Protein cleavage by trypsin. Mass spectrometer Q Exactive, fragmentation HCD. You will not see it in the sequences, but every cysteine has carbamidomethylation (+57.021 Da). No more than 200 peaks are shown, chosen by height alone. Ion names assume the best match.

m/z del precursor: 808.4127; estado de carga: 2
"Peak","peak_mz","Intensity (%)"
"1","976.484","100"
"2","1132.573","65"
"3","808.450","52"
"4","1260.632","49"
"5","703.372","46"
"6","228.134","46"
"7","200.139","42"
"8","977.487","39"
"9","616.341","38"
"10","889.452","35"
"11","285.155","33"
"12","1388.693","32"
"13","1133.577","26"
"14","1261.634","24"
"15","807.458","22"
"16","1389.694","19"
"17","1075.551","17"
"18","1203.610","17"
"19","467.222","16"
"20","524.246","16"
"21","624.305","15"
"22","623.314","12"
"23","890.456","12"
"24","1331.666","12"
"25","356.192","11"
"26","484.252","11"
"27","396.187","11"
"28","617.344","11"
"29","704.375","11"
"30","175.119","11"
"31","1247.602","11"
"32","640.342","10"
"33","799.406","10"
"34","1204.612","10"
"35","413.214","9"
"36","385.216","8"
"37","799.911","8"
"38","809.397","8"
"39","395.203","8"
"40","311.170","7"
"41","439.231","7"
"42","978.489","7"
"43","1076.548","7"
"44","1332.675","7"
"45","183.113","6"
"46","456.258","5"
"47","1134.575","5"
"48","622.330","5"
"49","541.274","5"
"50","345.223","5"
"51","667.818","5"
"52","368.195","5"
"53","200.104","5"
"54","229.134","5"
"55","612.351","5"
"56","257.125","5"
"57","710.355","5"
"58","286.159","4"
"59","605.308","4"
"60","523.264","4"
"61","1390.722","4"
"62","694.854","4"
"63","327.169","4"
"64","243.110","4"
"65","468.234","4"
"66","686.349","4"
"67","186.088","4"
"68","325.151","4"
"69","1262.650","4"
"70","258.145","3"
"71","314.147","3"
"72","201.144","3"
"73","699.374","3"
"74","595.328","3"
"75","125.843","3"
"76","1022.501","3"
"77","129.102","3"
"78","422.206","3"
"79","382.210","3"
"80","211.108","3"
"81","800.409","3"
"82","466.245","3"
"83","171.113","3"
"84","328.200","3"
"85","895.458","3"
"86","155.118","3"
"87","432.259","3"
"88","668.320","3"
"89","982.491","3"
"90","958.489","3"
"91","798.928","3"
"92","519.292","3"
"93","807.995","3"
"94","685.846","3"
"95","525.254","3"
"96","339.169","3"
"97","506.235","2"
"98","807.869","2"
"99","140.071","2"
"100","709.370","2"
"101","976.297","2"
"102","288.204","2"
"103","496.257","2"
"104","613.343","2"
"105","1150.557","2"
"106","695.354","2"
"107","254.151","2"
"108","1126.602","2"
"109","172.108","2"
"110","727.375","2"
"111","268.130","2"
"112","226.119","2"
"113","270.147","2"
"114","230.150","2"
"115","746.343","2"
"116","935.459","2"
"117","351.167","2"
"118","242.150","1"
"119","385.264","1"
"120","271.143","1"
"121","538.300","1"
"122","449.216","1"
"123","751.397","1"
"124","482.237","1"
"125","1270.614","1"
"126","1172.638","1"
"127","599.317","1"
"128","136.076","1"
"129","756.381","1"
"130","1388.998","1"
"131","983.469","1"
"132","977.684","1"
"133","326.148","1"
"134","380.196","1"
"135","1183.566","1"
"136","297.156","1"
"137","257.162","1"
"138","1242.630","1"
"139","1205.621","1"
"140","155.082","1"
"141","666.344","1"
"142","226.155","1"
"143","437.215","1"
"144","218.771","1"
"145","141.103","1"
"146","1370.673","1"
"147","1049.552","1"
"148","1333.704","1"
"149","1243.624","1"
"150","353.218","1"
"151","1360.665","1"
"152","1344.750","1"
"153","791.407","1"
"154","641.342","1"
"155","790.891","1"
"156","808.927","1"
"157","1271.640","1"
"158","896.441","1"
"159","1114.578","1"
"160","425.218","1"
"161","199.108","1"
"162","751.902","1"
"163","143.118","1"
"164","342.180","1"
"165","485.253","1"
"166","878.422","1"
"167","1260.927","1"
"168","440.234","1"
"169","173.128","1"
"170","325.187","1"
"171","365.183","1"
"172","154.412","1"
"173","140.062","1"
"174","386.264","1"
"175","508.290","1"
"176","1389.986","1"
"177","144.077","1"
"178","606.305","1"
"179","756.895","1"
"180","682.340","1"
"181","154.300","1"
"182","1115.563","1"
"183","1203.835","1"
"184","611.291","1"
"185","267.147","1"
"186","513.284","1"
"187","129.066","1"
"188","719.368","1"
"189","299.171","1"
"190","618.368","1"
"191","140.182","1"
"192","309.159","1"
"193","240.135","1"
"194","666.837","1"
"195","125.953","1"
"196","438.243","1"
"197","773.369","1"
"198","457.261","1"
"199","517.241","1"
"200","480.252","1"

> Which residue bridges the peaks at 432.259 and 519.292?
The gap amounts to 87.033; the matching residue is serine (S) at residue mass 87.032.

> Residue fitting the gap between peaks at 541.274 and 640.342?
The match is valine (V): gap 99.068, residue mass 99.068.

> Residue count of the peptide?
It has 17 residues.

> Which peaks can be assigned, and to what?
{"175.119": "y(1)", "288.204": "y(2)", "345.223": "y(3)", "432.259": "y(4)", "519.292": "y(5)", "616.341": "y(6)", "703.372": "y(7)", "889.452": "y(8)", "976.484": "y(9)", "1075.551": "y(10)", "1132.573": "y(11)", "1203.610": "y(12)", "1260.632": "y(13)", "1331.666": "y(14)", "666.344": "y(14)++", "1388.693": "y(15)", "694.854": "y(15)++", "751.397": "y(16)++", "228.134": "b(2)", "285.155": "b(3)", "356.192": "b(4)", "413.214": "b(5)", "484.252": "b(6)", "541.274": "b(7)", "640.342": "b(8)", "727.375": "b(9)", "328.200": "y(3)-NH3", "599.317": "y(6)-NH3", "686.349": "y(7)-NH3", "1242.630": "y(13)-H2O", "1370.673": "y(15)-H2O", "685.846": "y(15)-H2O++", "211.108": "b(2)-NH3", "267.147": "b(3)-H2O", "268.130": "b(3)-NH3", "339.169": "b(4)-NH3", "395.203": "b(5)-H2O", "396.187": "b(5)-NH3", "466.245": "b(6)-H2O", "467.222": "b(6)-NH3", "523.264": "b(7)-H2O", "524.246": "b(7)-NH3", "622.330": "b(8)-H2O", "623.314": "b(8)-NH3", "709.370": "b(9)-H2O", "200.139": "a(2)", "257.162": "a(3)", "456.258": "a(6)", "699.374": "a(9)", "799.406": "precursor-H2O++", "129.066": "internal-GA", "143.118": "internal-LG-CO", "171.113": "internal-LG", "186.088": "internal-GAG", "200.104": "internal-AGA", "240.135": "internal-SGL-H2O", "242.150": "internal-LGA", "257.125": "internal-GAGA", "258.145": "internal-SGL", "299.171": "internal-LGAG", "201.144": "a(2) isotope", "286.159": "b(3) isotope", "457.261": "a(6) isotope", "485.253": "b(6) isotope", "525.254": "b(7)-NH3 isotope", "617.344": "y(6) isotope", "641.342": "b(8) isotope", "695.354": "y(15)++ isotope", "704.375": "y(7) isotope", "751.902": "y(16)++ isotope", "799.911": "precursor-H2O++ isotope", "800.409": "precursor-H2O++ 2nd isotope", "890.456": "y(8) isotope", "977.487": "y(9) isotope", "978.489": "y(9) 2nd isotope", "1076.548": "y(10) isotope", "1133.577": "y(11) isotope", "1134.575": "y(11) 2nd isotope", "1204.612": "y(12) isotope", "1205.621": "y(12) 2nd isotope", "1243.624": "y(13)-H2O isotope", "1261.634": "y(13) isotope", "1332.675": "y(14) isotope", "1389.694": "y(15) isotope"}

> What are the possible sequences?
1. NLGAGAGVSWSPSSGLR (0.99)

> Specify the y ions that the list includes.
y1, y2, y3, y4, y5, y6, y7, y8, y9, y10, y11, y12, y13, y14, y15 and y16.

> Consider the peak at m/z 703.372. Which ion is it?
For m/z 703.372, the assignment is y(7): the last 7 residues (SPSSGLR), charge 1+.

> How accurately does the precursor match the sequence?
We calculate m/z 808.4130, so the error is -0.4 ppm.

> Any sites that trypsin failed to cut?
No missed cleavages.